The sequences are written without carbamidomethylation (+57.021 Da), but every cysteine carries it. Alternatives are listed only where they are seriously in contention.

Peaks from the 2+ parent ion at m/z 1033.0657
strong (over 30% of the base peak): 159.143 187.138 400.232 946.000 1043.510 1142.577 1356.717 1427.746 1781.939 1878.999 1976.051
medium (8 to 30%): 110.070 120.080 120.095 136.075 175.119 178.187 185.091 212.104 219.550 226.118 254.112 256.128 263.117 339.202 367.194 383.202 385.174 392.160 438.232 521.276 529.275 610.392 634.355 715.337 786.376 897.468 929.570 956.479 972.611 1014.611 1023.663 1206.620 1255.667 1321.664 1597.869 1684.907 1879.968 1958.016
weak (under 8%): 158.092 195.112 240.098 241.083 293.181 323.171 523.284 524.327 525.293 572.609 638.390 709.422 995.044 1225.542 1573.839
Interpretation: (+32.06)-GPPPSGIATLVSGIAGEEPQR
Posterior probability: 90%
Formula: C90H145[2H]4N25O30
Theoretical neutral mass: 2064.1153 Da
Intensity explained: 64%
Protein match: Dynactin subunit 1 (Dctn1, O08788)
Position in protein: 1050-1070
Species: Mus musculus
Order not shown by the fragments: G13-I14, G16-E17, P19-Q20
Explained peaks:
y1-NH3: 158.092
a2: 159.143
y1: 175.119
int(PS): 185.091
b2: 187.138
int(PP): 195.112
int(PQ): 226.118
y3-NH3: 383.202
y3: 400.232
b6: 525.293
y4: 529.275
a7: 610.392
b7: 638.390
b8: 709.422
y6: 715.337
y7: 786.376
y9: 956.479
y10: 1043.510
y11: 1142.577
y12: 1255.667
y13: 1356.717
y14: 1427.746
y16: 1597.869
y17: 1684.907
y18: 1781.939
y19: 1878.999
y20-H2O: 1958.016
y20: 1976.051

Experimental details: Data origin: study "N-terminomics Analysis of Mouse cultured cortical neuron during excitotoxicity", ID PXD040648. Sample source (organism): Mus musculus. Conditions of this sample: strain: C57BL/6; material: primary cortical neurons (embryonic, 7 days in vitro); medium: neurobasal medium with B27; extract: N-terminal peptide enrichment (TAILS); fraction: fraction 1. The proteins underwent trypsin digestion. Instrument and fragmentation method: LTQ Orbitrap, HCD.